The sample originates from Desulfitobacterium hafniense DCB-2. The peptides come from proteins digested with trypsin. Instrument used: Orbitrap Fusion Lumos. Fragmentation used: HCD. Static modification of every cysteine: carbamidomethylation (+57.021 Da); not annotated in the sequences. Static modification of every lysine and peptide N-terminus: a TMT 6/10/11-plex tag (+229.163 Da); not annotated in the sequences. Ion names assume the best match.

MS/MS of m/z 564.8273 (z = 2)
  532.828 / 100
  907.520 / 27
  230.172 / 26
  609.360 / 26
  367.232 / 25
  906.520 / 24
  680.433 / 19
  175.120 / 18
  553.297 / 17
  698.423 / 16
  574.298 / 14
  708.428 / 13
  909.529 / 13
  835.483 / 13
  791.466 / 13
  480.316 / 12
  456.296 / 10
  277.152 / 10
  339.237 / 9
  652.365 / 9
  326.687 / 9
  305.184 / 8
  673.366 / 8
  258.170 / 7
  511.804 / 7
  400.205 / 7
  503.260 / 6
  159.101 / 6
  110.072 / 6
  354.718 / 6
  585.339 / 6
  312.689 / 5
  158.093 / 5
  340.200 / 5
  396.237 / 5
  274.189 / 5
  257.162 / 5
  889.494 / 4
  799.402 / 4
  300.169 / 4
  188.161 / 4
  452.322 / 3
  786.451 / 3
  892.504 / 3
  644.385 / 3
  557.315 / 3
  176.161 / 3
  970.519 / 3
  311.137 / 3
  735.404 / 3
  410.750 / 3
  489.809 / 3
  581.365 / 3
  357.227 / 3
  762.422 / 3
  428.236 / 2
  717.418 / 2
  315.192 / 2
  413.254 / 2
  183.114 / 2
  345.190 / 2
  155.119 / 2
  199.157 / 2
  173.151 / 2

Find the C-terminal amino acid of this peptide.
R (arginine).

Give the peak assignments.
175.120 is y1 +R; 274.189 is y2 +V; 762.422 is y6; 367.232 is b1 +H; 480.316 is b2 +I; 609.360 is b3 +E; 708.428 is b4 +V; 354.718 is b4^2+; 428.236 is b5^2+ +M[+15.9949]; 158.093 is y1-17; 257.162 is y2-17; 357.227 is y3-64; 456.296 is y4-64; 585.339 is y5-64; 698.423 is y6-64; 791.466 is b5-64; 339.237 is a1; 452.322 is a2; 581.365 is a3; 680.433 is a4; 532.828 is precursor-64^2+; 110.072 is immonium H; 230.172 is tag ion

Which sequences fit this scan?
HIEVM[+15.9949]VR, 0.99

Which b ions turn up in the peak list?
b1, b2, b3, b4 and b5.

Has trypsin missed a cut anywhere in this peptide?
Zero.